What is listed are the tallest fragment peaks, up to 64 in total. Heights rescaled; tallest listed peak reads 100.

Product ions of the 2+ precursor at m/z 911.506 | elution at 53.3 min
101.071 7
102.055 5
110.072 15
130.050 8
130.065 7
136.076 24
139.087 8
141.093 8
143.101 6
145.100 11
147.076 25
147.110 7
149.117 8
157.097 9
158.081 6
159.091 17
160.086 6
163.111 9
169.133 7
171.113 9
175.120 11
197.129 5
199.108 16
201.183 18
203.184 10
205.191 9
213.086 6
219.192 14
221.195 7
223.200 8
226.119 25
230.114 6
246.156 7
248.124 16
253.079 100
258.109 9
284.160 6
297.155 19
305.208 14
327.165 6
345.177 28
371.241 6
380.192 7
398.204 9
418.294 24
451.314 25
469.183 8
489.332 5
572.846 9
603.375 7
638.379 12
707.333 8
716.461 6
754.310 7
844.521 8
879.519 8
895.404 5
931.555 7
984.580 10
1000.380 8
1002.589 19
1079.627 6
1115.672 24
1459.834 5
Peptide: [iTRAQ8plex]-IANLQSAIPQATSFG
Estimated probability: 0.99
PTMs: an iTRAQ 8-plex tag on the N-terminus | Elemental formula: C74[13C]7H132N21[15N]O25 | Calculated monoisotopic mass: 1820.9939 Da | Bond coverage: 8 of 14 | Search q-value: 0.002 | Protein: E1 ubiquitin-activating enzyme (C7M84_022108, A0A423U7J2) | Taxon: Penaeus vannamei | Order not shown by the fragments: P9-G15
Marked peaks: 101.071 -> Q immonium | 418.294 -> b1 | 489.332 -> b2 | 603.375 -> b3 | 707.333 -> y7 | 716.461 -> b4 | 844.521 -> b5 | 931.555 -> b6 | 984.580 -> b7-H2O | 1002.589 -> b7 | 1115.672 -> b8

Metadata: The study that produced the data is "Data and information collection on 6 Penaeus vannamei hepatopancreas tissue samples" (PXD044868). Source organism: Penaeus vannamei. Sample details: material: hepatopancreas; treatment: white spot syndrome virus infection; time: 12 h post infection. Enzymatic digestion was performed using trypsin. Which instrument? Q Exactive HF.